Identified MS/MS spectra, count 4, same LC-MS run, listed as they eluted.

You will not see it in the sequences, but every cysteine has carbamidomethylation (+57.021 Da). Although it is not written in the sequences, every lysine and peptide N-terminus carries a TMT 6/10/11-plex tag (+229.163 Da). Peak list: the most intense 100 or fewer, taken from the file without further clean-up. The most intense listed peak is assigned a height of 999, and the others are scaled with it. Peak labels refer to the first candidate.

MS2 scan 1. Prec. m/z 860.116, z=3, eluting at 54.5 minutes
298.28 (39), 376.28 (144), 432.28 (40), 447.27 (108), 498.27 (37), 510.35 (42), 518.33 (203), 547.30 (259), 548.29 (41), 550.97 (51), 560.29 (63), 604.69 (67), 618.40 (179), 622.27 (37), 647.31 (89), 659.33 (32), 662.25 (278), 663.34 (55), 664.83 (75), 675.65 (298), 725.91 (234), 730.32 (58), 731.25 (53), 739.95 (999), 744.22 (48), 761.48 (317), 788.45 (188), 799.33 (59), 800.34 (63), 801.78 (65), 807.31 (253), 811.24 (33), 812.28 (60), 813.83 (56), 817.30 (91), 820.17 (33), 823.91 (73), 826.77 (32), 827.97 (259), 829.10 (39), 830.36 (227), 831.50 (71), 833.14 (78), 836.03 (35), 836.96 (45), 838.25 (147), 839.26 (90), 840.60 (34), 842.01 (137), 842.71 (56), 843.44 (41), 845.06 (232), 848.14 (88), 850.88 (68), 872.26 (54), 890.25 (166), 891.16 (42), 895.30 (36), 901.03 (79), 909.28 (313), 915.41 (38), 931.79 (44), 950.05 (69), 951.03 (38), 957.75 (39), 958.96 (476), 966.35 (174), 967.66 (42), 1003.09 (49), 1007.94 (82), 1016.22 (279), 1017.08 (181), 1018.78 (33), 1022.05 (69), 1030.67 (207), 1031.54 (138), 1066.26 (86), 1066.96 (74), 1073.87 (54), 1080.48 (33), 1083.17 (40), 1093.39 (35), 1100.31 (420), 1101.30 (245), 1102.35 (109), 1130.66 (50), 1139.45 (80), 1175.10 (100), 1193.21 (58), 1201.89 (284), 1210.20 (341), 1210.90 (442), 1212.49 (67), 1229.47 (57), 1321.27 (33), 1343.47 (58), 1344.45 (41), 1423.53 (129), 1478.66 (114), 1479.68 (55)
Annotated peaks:
y1 376.28
b2 432.28
y2 447.27
y3 518.33
b3 547.30
b3 13C 548.29
y8²⁺ 550.97
b7²⁺ 618.40
y4 647.31
b4 662.25
b4 13C 663.34
b8²⁺ 675.65
b9²⁺ 739.95
y5 761.48
b10²⁺ 788.45
b11²⁺ 845.06
y6 890.25
y6 13C 891.16
b12²⁺ 909.28
y13²⁺ 958.96
b13²⁺ 966.35
y8 1100.31
y8 13C 1101.30
y16²⁺ 1139.45
b9 1478.66
b9 13C 1479.68
Best hit: AMDDKSENEPIENEAAK
ID confidence: confident

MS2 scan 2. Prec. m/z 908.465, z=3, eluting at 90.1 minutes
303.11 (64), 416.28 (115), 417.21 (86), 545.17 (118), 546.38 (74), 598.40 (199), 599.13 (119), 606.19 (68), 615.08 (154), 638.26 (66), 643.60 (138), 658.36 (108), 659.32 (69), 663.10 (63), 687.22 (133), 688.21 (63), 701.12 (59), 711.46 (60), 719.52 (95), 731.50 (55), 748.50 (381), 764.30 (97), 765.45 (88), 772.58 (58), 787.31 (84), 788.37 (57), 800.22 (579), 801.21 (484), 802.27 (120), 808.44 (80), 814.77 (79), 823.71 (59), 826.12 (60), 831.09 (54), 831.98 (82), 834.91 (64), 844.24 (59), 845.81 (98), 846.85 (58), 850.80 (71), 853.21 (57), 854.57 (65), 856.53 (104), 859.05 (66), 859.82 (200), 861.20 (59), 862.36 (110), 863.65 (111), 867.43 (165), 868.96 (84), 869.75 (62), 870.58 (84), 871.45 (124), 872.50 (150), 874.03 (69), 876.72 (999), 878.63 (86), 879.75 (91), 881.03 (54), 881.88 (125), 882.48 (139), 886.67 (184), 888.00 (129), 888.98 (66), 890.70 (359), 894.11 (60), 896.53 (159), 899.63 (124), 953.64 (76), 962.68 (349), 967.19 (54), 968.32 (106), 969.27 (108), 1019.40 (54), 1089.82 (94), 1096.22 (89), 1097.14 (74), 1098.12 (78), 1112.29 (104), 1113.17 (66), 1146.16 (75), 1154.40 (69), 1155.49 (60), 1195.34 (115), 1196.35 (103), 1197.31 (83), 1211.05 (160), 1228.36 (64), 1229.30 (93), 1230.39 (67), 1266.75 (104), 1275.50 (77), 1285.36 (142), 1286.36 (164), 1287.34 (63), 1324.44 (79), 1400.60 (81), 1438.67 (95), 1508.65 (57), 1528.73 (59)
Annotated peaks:
y2 303.11
y3 416.28
y4 545.17
y11²⁺ 643.60
y5 658.36
b4 687.22
b4 13C 688.21
b12²⁺ 748.50
y6 787.31
b5 800.22
y15²⁺ 878.63
y17²⁺ 962.68
b7 968.32
b16²⁺ 969.27
b18²⁺ 1089.82
b8 1096.22
b8 13C 1097.14
b19²⁺ 1154.40
b9 1195.34
b9 13C 1196.35
b20²⁺ 1211.05
y10 1228.36
y11 1285.36
y12 1400.60
b11 1438.67
y13 1528.73
Best hit: QNSQLPAQVQN[+0.9840]GPSQEELEIQR
ID confidence: probable

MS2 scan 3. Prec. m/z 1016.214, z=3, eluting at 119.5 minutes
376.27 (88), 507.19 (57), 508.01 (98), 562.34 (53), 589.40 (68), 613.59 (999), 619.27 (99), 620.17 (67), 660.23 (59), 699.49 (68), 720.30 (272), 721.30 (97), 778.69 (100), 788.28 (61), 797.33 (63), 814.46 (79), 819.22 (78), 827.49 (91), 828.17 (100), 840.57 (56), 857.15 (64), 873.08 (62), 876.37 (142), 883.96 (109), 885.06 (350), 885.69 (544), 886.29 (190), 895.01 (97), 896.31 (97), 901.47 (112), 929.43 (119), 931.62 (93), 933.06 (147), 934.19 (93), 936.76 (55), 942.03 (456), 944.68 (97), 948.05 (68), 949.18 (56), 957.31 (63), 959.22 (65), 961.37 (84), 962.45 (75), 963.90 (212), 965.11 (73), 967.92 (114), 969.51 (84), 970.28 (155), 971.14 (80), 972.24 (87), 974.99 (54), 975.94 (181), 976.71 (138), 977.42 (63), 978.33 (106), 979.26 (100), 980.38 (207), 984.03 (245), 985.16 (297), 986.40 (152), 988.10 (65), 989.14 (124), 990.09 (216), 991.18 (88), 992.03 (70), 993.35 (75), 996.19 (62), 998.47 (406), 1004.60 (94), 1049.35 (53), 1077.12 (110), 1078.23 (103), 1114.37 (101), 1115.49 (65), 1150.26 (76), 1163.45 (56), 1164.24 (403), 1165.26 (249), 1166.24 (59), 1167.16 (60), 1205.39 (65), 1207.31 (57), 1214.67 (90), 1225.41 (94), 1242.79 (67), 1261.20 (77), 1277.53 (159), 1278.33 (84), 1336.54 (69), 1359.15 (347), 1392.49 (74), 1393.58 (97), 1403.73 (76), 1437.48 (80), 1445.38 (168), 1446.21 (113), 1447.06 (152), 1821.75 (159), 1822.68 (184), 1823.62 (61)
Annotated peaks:
y1 376.27
b5²⁺ 507.19
y2 562.34
b7²⁺ 613.59
y3 619.27
y4 720.30
b11²⁺ 828.17
y6 876.37
b12²⁺ 885.69
b13²⁺ 942.03
b18²⁺ 1114.37
b19²⁺ or y10 1164.24
b20²⁺ 1214.67
b7 1225.41
y11 1277.53
y22²⁺ 1359.15
y12 1392.49
y16 1821.75
y16 13C 1822.68
Best hit: TPVKEPN[+0.9840]SENVDISSGGGVTGWK
ID confidence: probable
Other contenders: TPVKEPNSEN[+0.9840]VDISSGGGVTGWK [unlikely]

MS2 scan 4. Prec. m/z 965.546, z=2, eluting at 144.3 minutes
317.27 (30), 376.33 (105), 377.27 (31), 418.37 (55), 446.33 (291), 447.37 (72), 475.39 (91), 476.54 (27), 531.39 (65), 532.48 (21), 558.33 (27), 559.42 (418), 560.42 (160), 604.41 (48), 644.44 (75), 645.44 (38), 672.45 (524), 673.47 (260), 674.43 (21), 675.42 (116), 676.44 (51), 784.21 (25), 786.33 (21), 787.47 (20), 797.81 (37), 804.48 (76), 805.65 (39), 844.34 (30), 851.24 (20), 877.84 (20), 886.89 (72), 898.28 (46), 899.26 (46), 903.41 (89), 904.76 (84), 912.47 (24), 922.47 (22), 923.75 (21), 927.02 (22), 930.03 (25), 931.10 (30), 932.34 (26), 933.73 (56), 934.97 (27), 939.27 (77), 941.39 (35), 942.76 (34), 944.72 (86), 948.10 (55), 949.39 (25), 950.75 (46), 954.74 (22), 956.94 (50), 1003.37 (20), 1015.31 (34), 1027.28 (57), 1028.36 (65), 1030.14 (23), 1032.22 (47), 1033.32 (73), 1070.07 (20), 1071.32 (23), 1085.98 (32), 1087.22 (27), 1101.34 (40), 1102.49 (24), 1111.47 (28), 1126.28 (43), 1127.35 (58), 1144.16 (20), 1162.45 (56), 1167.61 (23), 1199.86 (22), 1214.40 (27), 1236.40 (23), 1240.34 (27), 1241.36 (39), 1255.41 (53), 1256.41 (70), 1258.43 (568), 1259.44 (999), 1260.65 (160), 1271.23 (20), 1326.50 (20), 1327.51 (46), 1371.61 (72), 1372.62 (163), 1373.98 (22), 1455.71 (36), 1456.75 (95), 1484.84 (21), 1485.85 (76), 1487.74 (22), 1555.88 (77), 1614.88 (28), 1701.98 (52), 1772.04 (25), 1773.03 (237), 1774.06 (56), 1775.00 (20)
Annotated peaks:
b1 317.27
y1 376.33
y1 13C 377.27
a2 418.37
b2 446.33
b2 13C 447.37
y2 475.39
y2 13C 476.54
a3 531.39
b3 559.42
b3 13C 560.42
y3 604.41
a4 644.44
b4 672.45
b4 13C 673.47
y4 675.42
y4 13C 676.44
y5 804.48
y5 13C 805.65
y6 903.41
b11 1455.71
y11 1484.84
Best hit: SELLPEEVEAEVK
ID confidence: confident

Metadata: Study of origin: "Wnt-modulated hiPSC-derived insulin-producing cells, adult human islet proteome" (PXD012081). Taxon: Homo sapiens. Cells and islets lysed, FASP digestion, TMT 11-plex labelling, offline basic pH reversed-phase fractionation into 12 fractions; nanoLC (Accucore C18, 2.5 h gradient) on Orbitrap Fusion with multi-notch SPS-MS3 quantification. The digesting enzyme was trypsin. Recorded with CID fragmentation (instrument: Orbitrap Fusion). Fragments were measured at unit resolution, so match them within 0.5 m/z.